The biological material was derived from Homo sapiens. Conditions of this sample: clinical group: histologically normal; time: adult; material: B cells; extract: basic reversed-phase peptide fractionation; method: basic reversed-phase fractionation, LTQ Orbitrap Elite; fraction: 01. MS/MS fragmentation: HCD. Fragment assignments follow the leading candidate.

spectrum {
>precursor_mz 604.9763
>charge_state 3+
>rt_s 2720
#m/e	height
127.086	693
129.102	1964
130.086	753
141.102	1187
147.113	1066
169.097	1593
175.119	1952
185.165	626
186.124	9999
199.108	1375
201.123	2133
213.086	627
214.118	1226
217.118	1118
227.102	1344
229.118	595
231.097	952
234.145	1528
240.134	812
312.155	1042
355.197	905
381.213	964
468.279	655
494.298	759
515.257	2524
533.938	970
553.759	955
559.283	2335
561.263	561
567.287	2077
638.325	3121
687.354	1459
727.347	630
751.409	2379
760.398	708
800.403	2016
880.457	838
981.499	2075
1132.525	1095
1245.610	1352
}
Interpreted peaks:
* 147.113 = y1
* 234.145 = y2
* 381.213 = y3
* 494.298 = y4
* 760.398 = y6
* 1132.525 = y9
* 1245.610 = y10
* 687.354 = y11++
* 800.403 = y13++
* 533.938 = y13+++
* 214.118 = b2
* 129.102 = y1-H2O
* 130.086 = y1-NH3
* 217.118 = y2-NH3
* 186.124 = a2
* 355.197 = PEK internal
* 468.279 = PEKL internal
Potential peptides:
1. NVPEKLEENHELFSK 99%
Modified residues: none
Formula: C80H125N21O27
Calculated mass: 1811.9054 Da
Precursor error: +0.9 ppm
Intensity explained: 47%
Backbone bonds with an ion: 9 of 14
Source protein: Gamma-adducin (ADD3, Q9UEY8)
Taxon: Homo sapiens
Order not fixed by the main ion series: N1-V2, P3-E4, E7-N9, H10-E11